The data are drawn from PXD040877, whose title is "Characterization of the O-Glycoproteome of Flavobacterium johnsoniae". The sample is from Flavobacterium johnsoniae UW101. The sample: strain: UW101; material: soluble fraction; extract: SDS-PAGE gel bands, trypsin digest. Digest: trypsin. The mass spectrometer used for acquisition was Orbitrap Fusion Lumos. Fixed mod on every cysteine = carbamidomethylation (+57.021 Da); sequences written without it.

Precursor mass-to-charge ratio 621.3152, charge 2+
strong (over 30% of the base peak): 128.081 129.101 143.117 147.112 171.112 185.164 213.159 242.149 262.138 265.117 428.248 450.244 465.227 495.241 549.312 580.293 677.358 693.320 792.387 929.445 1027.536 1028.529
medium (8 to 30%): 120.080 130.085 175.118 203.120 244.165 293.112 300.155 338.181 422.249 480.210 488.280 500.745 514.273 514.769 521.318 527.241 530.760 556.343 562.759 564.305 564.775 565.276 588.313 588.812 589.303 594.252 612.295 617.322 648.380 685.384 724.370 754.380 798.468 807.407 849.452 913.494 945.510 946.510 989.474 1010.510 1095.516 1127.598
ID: LGAAHVVNSMDK (99%)
Modified residues: none
Theoretical neutral mass: 1240.6234 Da
Precursor error: -6.1 ppm
Explained intensity: 42%
Species: Flavobacterium johnsoniae
Neutral mass: 1240.616 Da
Labelled peaks: 147.112: y1 | 262.138: y2 | 480.210: y4 | 594.252: y5 | 693.320: y6 | 792.387: y7 | 929.445: y8 | 465.227: y8^2 | 500.745: y9^2 | 564.775: y11^2 | 171.112: b2 | 242.149: b3 | 450.244: b5 | 549.312: b6 | 648.380: b7 | 849.452: b9 | 1095.516: b11 | 129.101: y1-H2O | 130.085: y1-NH3 | 143.117: a2 | 422.249: a5 | 521.318: a6 | 565.276: y11^2 iso1
Likely co-fragmented peptide: IVNDLEKPSPK (2+, m/z 620.35): 213.159: b2 | 244.165: y2 | 428.248: y4 | 556.343: y5 | 685.384: y6 | 798.468: y7 | 913.494: y8 | 1027.536: y9